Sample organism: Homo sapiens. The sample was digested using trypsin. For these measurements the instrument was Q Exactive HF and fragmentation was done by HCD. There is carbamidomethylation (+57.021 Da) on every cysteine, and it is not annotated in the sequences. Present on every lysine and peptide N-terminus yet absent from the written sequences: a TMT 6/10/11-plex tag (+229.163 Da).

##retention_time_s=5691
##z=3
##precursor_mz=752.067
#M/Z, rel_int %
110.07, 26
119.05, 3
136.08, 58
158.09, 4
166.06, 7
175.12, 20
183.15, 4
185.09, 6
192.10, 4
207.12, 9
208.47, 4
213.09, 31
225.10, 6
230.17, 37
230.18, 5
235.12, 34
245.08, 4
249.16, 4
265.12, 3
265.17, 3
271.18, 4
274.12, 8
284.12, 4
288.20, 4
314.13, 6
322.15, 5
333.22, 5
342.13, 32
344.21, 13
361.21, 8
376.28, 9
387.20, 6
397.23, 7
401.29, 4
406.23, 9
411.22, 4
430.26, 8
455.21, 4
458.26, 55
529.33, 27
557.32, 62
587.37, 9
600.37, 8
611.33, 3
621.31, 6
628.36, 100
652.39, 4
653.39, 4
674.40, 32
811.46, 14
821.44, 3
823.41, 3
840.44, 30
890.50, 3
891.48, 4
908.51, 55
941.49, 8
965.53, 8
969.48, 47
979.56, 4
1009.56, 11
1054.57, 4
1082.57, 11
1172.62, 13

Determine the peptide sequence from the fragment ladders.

The precursor ion (m/z 752.067, charge 3+) has a neutral mass of 2253.179 Da.

For the y series, read from the C-terminus and start from water plus a proton (19.018):
y1 175.12: +156.10 = R
y2 288.20: +113.08 = L/I
y3 401.29: +113.09 = L/I
y4 587.37: +186.08 = W
y5 674.40: +87.03 = S
y6 811.46: +137.06 = H
y7 908.51: +97.05 = P
y8 1009.56: +101.05 = T
y9 1172.62: +163.06 = Y
The whole peptide (MH+) lies 1081.57 above the last y ion, matching an unassigned stretch

b ladder, starting at 1.007 for a proton, read from the N-terminus:
b1 344.21: +343.20 = N with the terminal +229.16
b2 458.26: +114.05 = N
b3 557.32: +99.06 = V
b4 628.36: +71.04 = A
b6 840.44: +212.08 = tentatively D + P, order unknown
b7 969.48: +129.04 = E
b8 1082.57: +113.09 = L/I

Result: NNVA<212.08>ELYTPHSWLLR, incomplete where a mass is shown. Any L could be I.

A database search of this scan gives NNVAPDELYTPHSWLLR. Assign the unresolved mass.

212.08 Da is PD, whose residues add up to 212.080.
Peptide mass: 2253.175 Da (calculated).

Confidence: 99%
Fragment ions: 110.07 [immonium H]; 136.08 [immonium Y]; 158.09 [y(1)-NH3]; 175.12 [y(1)]; 185.09 [int(PD-CO)]; 207.12 [int(PH-CO)]; 213.09 [int(PD)]; 225.10 [int(HS)]; 230.17 [intact tag]; 235.12 [int(PH)]; 245.08 [int(DE)]; 265.12 [int(YT)]; 271.18 [y(2)-NH3]; 274.12 [int(SW)]; 284.12 [int(APD)]; 288.20 [y(2)]; 322.15 [int(PHS)]; 342.13 [int(PDE)]; 344.21 [b(1)]; 387.20 [int(SWL)]; 397.23 [y(6)-H2O 2+]; 401.29 [y(3)]; 406.23 [y(6) 2+]; 430.26 [a(2)]; 455.21 [int(PDEL)]; 458.26 [b(2)]; 529.33 [a(3)]; 557.32 [b(3)]; 587.37 [y(4)]; 600.37 [a(4)]; 611.33 [b(4)-NH3]; 621.31 [int(PHSWL)]; 628.36 [b(4)]; 674.40 [y(5)]; 811.46 [y(6)]; 823.41 [b(6)-NH3]; 840.44 [b(6)]; 890.50 [y(7)-H2O]; 891.48 [y(7)-NH3]; 908.51 [y(7)]; 941.49 [a(7)]; 969.48 [b(7)]; 1009.56 [y(8)]; 1054.57 [a(8)]; 1082.57 [b(8)]; 1172.62 [y(9)]